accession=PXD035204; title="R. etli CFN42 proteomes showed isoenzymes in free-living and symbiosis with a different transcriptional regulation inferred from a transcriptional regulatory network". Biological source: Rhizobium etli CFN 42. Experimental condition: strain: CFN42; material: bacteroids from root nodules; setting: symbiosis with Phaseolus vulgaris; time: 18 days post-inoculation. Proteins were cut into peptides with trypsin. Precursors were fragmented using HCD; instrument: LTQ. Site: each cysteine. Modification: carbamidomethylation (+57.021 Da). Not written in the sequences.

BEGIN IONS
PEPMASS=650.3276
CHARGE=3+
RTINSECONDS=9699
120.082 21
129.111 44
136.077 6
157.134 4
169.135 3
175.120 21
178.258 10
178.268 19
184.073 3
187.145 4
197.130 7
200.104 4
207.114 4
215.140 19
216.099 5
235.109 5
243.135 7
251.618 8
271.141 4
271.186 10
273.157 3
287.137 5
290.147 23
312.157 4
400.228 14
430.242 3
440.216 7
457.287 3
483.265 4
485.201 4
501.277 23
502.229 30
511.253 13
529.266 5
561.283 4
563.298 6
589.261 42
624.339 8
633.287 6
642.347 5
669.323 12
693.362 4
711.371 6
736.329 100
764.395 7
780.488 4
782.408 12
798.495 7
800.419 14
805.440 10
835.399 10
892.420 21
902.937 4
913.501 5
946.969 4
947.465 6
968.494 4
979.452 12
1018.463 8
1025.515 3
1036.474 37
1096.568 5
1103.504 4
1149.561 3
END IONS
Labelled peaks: 120.082 imm. F | 175.120 y1 | 200.104 internal-QA | 207.114 internal-FS-CO | 215.140 a2 | 216.099 internal-SQ | 235.109 internal-FS | 243.135 b2 | 251.618 y4^2+ | 287.137 internal-SQA | 290.147 y2 | 312.157 b3-H2O | 440.216 b4-H2O | 485.201 y4-NH3 | 502.229 y4 | 511.253 b5-H2O | 529.266 b5 | 589.261 y5 | 624.339 b6-H2O | 642.347 b6 | 711.371 b7-H2O | 736.329 y6 | 782.408 b8-H2O | 800.419 b8 | 835.399 y7 | 892.420 y8 | 913.501 b9 | 979.452 y9 | 1018.463 y10-H2O | 1036.474 y10 | 1096.568 b12-H2O | 1149.561 y11
Leading candidate: ELSQALSAIGSGVFSPDDR - 0.99
Mods: none | Calculated mass: 1947.9538 Da | Precursor mass error: +3.7 ppm | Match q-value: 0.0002 | Taxon: Rhizobium etli | Measured neutral mass: 1947.961 Da